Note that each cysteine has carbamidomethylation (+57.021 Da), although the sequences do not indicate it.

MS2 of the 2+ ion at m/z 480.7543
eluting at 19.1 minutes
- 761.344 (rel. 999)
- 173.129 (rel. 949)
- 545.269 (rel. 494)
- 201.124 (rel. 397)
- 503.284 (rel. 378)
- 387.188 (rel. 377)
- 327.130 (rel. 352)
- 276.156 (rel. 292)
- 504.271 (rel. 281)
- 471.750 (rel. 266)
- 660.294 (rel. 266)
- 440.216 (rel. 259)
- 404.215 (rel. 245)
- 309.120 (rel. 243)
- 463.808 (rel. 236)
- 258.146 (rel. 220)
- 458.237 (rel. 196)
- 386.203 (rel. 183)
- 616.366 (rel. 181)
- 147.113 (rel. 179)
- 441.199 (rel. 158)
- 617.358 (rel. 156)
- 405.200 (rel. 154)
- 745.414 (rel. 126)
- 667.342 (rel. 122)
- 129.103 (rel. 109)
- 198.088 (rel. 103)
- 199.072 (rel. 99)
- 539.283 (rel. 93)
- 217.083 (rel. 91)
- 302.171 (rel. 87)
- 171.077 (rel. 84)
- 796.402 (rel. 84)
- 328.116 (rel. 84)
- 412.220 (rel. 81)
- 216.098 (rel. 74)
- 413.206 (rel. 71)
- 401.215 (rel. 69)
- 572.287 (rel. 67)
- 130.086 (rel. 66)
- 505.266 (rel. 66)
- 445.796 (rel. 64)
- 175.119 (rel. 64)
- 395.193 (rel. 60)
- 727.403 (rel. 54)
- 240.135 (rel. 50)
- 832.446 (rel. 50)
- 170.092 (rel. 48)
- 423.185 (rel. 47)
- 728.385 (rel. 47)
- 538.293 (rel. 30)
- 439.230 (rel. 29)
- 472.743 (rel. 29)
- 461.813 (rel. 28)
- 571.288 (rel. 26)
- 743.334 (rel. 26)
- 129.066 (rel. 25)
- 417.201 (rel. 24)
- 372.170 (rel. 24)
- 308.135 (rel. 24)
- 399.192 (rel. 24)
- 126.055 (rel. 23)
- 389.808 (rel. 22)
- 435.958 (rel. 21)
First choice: QSQ(deam)LVQEK - 0.99
Modified residues: deamidation on Q3
Formula: C40H69N11O16
Theoretical neutral mass: 959.4924 Da
Precursor error: +1.7 ppm
Share of listed intensity explained: 43%
Cleavages seen: 7 of 7
Protein: Alpha-taxilin (TXLNA, P40222)
Position in protein: 217-224
Order not fixed by the main ion series: none
Fragment assignments:
- 761.344 (rel. 999) (unassigned)
- 173.129 (rel. 949) (unassigned)
- 545.269 (rel. 494) (unassigned)
- 201.124 (rel. 397) (unassigned)
- 503.284 (rel. 378) (y4)
- 387.188 (rel. 377) (y3-NH3)
- 327.130 (rel. 352) (b3-H2O)
- 276.156 (rel. 292) (y2)
- 504.271 (rel. 281) (unassigned)
- 471.750 (rel. 266) (p-H2O++)
- 660.294 (rel. 266) (unassigned)
- 440.216 (rel. 259) (b4-H2O)
- 404.215 (rel. 245) (y3)
- 309.120 (rel. 243) (unassigned)
- 463.808 (rel. 236) (unassigned)
- 258.146 (rel. 220) (y2-H2O)
- 458.237 (rel. 196) (unassigned)
- 386.203 (rel. 183) (y3-H2O)
- 616.366 (rel. 181) (y5)
- 147.113 (rel. 179) (y1)
- 441.199 (rel. 158) (b4-NH3)
- 617.358 (rel. 156) (unassigned)
- 405.200 (rel. 154) (unassigned)
- 745.414 (rel. 126) (y6)
- 667.342 (rel. 122) (b6-H2O)
- 129.103 (rel. 109) (y1-H2O)
- 198.088 (rel. 103) (b2-H2O)
- 199.072 (rel. 99) (b2-NH3)
- 539.283 (rel. 93) (b5-H2O)
- 217.083 (rel. 91) (internal SQ(deam))
- 302.171 (rel. 87) (unassigned)
- 171.077 (rel. 84) (unassigned)
- 796.402 (rel. 84) (unassigned)
- 328.116 (rel. 84) (b3-NH3)
- 412.220 (rel. 81) (unassigned)
- 216.098 (rel. 74) (b2)
- 413.206 (rel. 71) (unassigned)
- 401.215 (rel. 69) (unassigned)
- 572.287 (rel. 67) (unassigned)
- 130.086 (rel. 66) (y1-NH3)
- 505.266 (rel. 66) (unassigned)
- 445.796 (rel. 64) (unassigned)
- 175.119 (rel. 64) (unassigned)
- 395.193 (rel. 60) (unassigned)
- 727.403 (rel. 54) (y6-H2O)
- 240.135 (rel. 50) (unassigned)
- 832.446 (rel. 50) (y7)
- 170.092 (rel. 48) (unassigned)
- 423.185 (rel. 47) (unassigned)
- 728.385 (rel. 47) (y6-NH3)
- 538.293 (rel. 30) (unassigned)
- 439.230 (rel. 29) (unassigned)
- 472.743 (rel. 29) (unassigned)
- 461.813 (rel. 28) (unassigned)
- 571.288 (rel. 26) (unassigned)
- 743.334 (rel. 26) (unassigned)
- 129.066 (rel. 25) (unassigned)
- 417.201 (rel. 24) (unassigned)
- 372.170 (rel. 24) (unassigned)
- 308.135 (rel. 24) (unassigned)
- 399.192 (rel. 24) (unassigned)
- 126.055 (rel. 23) (unassigned)
- 389.808 (rel. 22) (unassigned)
- 435.958 (rel. 21) (unassigned)

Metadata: The sample is from Homo sapiens. Digested with trypsin. Dissociation method: HCD.